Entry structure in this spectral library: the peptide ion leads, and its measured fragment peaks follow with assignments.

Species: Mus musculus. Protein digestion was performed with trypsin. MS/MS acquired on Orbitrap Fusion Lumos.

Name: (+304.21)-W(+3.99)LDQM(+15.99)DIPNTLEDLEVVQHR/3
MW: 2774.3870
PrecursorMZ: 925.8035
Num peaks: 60
110.07 9 H immonium
149.21 14
164.30 5
171.23 6
175.12 35 y1
175.94 6
184.11 8 PN-CO internal
212.10 25 PN internal
218.38 7
229.12 8 LD internal
230.17 12
242.63 7
258.09 6
263.07 18 M(+15.99)D internal
269.13 12
295.14 22 PNT-H2O internal
305.21 17 whole tag
310.10 7
312.18 17 y2
313.15 28 PNT internal
319.19 10
322.24 21
347.18 8
353.20 10
358.16 9 LED internal
373.12 9
388.29 8
404.28 7
426.23 16 IPNT internal
427.76 7
440.24 18 y3
451.32 23
495.29 34 b1
499.75 14
525.76 9
539.30 18 y4
608.37 41 b2
638.37 21 y5
662.32 13
670.30 8 PNTLED internal
723.40 68 b3
767.41 29 y6
803.32 8
851.46 34 b4
860.96 8
880.50 43 y7
978.49 9 y8-NH3
995.52 39 y8
1049.52 58 b6-CH4SO
1113.52 69 b6
1124.57 58 y9
1134.60 9
1162.61 14 b7-CH4SO
1226.61 35 b7
1237.66 20 y10
1338.70 13 y11
1506.51 8
1532.78 17 y13-NH3
1549.80 100 y13
1696.90 10
Conf.: fairly high, 90%

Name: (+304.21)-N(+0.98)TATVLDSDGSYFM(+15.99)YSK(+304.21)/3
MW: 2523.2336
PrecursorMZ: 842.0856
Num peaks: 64
120.08 17 F immonium
136.08 49 Y immonium
183.05 7
198.08 6
203.07 8 DS internal
214.09 27
229.12 9 LD internal
230.17 11
233.18 8
260.09 6 SDG internal
263.11 11
269.11 6
283.11 7
294.69 6
295.11 8 FM(+15.99) internal
305.21 29 whole tag
323.22 10
328.19 7 VLD internal
329.11 7
388.29 9
392.24 6 a1
418.30 7
420.24 66 b1
444.13 6
451.32 76 y1
458.17 7 YFM(+15.99) internal
471.26 5
488.29 6
521.29 11 b2
538.35 100 y2
554.30 6
588.38 6
592.32 20 b3
661.34 6
675.36 43 b4-H2O
693.37 54 b4
701.41 90 y3
708.90 15
756.47 14
757.43 8
764.45 6 a5
774.43 53 b5-H2O
784.45 32 y4-CH4SO
792.44 91 b5
801.46 6
806.51 6
810.48 8
814.47 6
833.46 8
848.45 21 y4
905.52 49 b6
931.52 22 y5-CH4SO
995.52 12 y5
1020.55 30 b7
1144.59 9
1222.61 12 b9
1239.63 5
1279.63 9 b10
1292.66 7
1348.65 27 b11-H2O
1366.67 7 b11
1506.77 17
1523.76 5
1683.93 55
Conf.: high, 99%

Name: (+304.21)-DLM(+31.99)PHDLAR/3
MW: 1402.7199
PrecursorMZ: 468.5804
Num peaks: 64
110.07 10 H immonium
115.09 2
116.07 2
136.04 16
136.08 7
158.09 5 y1-NH3
166.06 3
175.12 26 y1
201.12 4 DL-CO internal
207.12 8 PH-CO internal
229.12 4 DL internal
229.13 5 y2-NH3
230.17 4
235.12 13 PH internal
246.16 5 y2
253.09 5 HD internal
265.12 3
277.12 5 LM(+31.99) internal
290.14 5
305.21 5 whole tag
311.16 3
322.24 2
342.21 2 y3-NH3
348.26 2
348.68 4
350.14 7 PHD internal
359.24 36 y3
366.18 3 HDL internal
419.23 2
420.24 63 b1
451.32 3
457.24 3 y4-NH3
463.23 2 PHDL internal
474.27 47 y4
505.33 8 a2
507.27 6
532.32 2
533.32 63 b2
534.27 3 PHDLA internal
538.35 2
551.29 2
587.78 2
594.30 3 y5-NH3
611.32 54 y5
642.34 2
668.36 4 a3
670.33 3
690.37 2 y6-H2O
695.35 2
696.35 61 b3
708.38 100 y6
781.48 2
793.41 2 b4
854.37 2 y7-NH3
871.40 19 y7
902.47 4 a5
930.46 4 b5
935.55 4
973.51 2
984.49 16 y8
1045.49 15 b6
1099.51 9
1158.57 2 b7
1241.61 2
Conf.: fairly high, 90%

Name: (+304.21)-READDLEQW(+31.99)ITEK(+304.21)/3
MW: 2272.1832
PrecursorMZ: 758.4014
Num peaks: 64
110.07 11
120.08 9
136.08 12
174.05 5
175.12 9
230.17 27
232.18 6
305.21 26 whole tag
319.19 6
323.22 9
335.22 15
375.23 5
388.29 14
403.28 4
433.27 15
440.28 6
443.77 4
451.32 60 y1
502.77 5 b6 2+
546.36 14
548.37 18
553.30 5
562.35 10 y2-H2O
564.40 7
580.36 20 y2
605.39 9
617.32 5
626.35 5
639.83 7
659.44 14
675.44 5
678.45 9
681.41 35 y3
693.45 8
706.44 7
742.39 4
776.42 21 b4
794.49 8 y4
822.51 10
856.51 7
874.42 6 b5-NH3
878.47 4
891.45 43 b5
936.59 8
943.55 5
961.57 4
970.60 7
995.53 7 y5-NH3
1065.63 9
1083.67 7
1105.59 6 a7
1133.57 22 b7
1261.63 17 b8
1278.66 7
1342.70 8
1354.81 13
1358.82 14
1451.71 18 a9
1479.70 30 b9
1497.82 24
1515.94 100
1592.79 7 b10
1927.98 4
2113.06 8
Conf.: fairly high, 90%

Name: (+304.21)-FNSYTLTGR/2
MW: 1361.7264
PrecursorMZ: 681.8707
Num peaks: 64
110.07 6
112.09 5 R-NH3 immonium
120.08 5 F immonium
136.08 9 Y immonium
149.20 5
149.22 5
149.23 4
158.09 8 y1-NH3
174.05 4
175.12 25 y1
175.13 4
177.14 4
202.80 3
215.11 6 y2-NH3
230.11 4
230.17 20
232.14 5 y2
232.18 3
252.79 3
305.21 9 whole tag
316.16 5 y3-NH3
322.24 5
327.18 4
333.19 8 y3
376.29 4
418.30 3
420.24 3
424.29 7 a1
435.18 3
446.27 4 y4
450.23 6
451.32 12
452.28 11 b1
459.24 4
479.27 11
522.35 4
547.32 6 y5
566.32 4 b2
653.36 7 b3
710.38 6 y6
745.43 4
788.43 4
797.42 7 y7
816.42 13 b4
899.45 7 b5-H2O
911.37 4
911.46 17 y8
917.46 15 b5
1012.53 4 b6-H2O
1030.55 6 b6
1058.52 9
1131.55 4
1133.57 16
1163.59 10
1184.58 8
1185.60 17
1189.59 21
1201.59 46
1202.60 100
1205.61 72
1230.60 5
1234.60 7
1318.70 9
1344.70 13
Conf.: high, 99%

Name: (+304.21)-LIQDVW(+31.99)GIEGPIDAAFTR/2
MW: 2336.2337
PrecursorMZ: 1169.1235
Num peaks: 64
113.36 2
138.30 2
139.40 3
141.45 3
146.91 3
149.19 3
149.20 4
149.22 6
149.23 4
155.78 3
156.13 3
158.95 3
166.81 3
175.12 16 y1
201.23 3
213.63 3
233.18 9
276.17 6 y2
279.94 3
305.21 14 whole tag
309.89 3
317.18 4
319.19 8
326.17 4 PID internal
337.30 4
390.30 21 a1
404.28 4
406.21 4 y3-NH3
418.30 59 b1
451.32 7
494.27 6 y4
519.31 5
531.38 29 b2
565.31 100 y5
565.36 4
659.44 18 b3
680.33 5 y6
774.47 32 b4
873.54 13 b5
890.47 9 y8
890.56 6
947.49 40 y9
1006.37 4
1063.61 5 a6
1076.54 12 y10
1091.60 8 b6
1148.62 9 b7
1189.61 5 y11
1223.63 5
1233.72 6 a8
1246.64 15 y12
1261.71 13 b8
1321.74 4
1390.75 10 b9
1447.68 36 y13-NH3
1464.71 9 y13
1563.78 31 y14
1678.80 16 y15
1704.85 4
1772.93 8 b13
1789.84 8 y16-NH3
1806.87 11 y16
1919.94 12 y17
2319.23 7
Conf.: fairly high, 90%